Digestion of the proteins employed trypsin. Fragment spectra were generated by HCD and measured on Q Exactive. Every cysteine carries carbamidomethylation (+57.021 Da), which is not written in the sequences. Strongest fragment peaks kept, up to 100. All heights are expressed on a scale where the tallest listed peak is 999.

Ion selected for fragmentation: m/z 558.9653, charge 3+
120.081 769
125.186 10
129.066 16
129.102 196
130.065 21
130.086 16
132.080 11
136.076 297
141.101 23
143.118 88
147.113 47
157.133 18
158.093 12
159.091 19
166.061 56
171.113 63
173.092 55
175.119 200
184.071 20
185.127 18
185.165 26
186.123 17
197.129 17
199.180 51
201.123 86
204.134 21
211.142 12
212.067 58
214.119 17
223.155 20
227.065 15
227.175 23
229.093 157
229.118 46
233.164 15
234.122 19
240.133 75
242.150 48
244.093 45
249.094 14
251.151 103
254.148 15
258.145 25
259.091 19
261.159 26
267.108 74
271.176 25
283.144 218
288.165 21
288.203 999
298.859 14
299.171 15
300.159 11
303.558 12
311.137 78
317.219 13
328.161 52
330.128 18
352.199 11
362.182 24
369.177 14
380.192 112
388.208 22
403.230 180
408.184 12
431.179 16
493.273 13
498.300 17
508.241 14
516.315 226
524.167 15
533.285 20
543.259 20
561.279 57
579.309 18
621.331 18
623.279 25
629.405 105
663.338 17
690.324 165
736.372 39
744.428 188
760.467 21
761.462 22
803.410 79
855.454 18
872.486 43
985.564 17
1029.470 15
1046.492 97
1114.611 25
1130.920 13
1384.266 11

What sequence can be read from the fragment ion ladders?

Precursor (3+) at m/z 558.9653: neutral mass 1673.874 Da.

y series, C-terminal end first, starting from the mass of water plus a proton (19.018):
y1 175.119: +156.101 = R
y2 288.203: +113.084 = L/I
y3 403.230: +115.027 = D
y4 516.315: +113.085 = L/I
y5 629.405: +113.090 = L/I
y6 744.428: +115.023 = D
y7 872.486: +128.058 = Q
y8 985.564: +113.078 = L/I
y9 1114.611: +129.047 = E
MH+ minus the last y ion: 560.27 = residues not identified by this step

b series, reading in from the N-terminus, initial value a proton (1.007):
b2 311.137: +310.130 = a gap that may be F + Y (this step gives no order)
b4 561.279: +250.142 = a gap that may be H + L/I (this step gives no order)
b5 690.324: +129.045 = E
b6 803.410: +113.086 = L/I
b8 1046.492: +243.082 = a gap that may be D + Q, or E + N, or G + W (this step gives no order)

So far the sequence reads [gap 310.130][gap 250.142]ELQDLLDLR, with masses in place of the unread parts. Any L could be I.

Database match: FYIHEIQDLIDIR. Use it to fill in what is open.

FY weighs 310.132, for the gap of 310.130.
IH weighs 250.143, for the gap of 250.142.
Peptide mass: 1673.878 Da (calculated).

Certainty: 0.99
Fragment matches: 120.081 F immonium | 136.076 Y immonium | 158.093 y1-NH3 | 175.119 y1 | 199.180 internal LI-CO | 201.123 internal DL-CO | 223.155 internal IH-CO | 227.175 internal LI | 229.118 internal DL | 242.150 internal IQ | 244.093 internal QD | 251.151 internal IH | 267.108 internal HE | 271.176 y2-NH3 | 283.144 a2 | 288.203 y2 | 311.137 b2 | 362.182 internal IHE-H2O | 380.192 internal IHE | 403.230 y3 | 493.273 internal IHEI | 498.300 y4-H2O | 516.315 y4 | 533.285 a4 | 543.259 internal YIHE | 561.279 b4 | 629.405 y5 | 690.324 b5 | 744.428 y6 | 803.410 b6 | 855.454 y7-NH3 | 872.486 y7 | 985.564 y8 | 1029.470 b8-NH3 | 1046.492 b8 | 1114.611 y9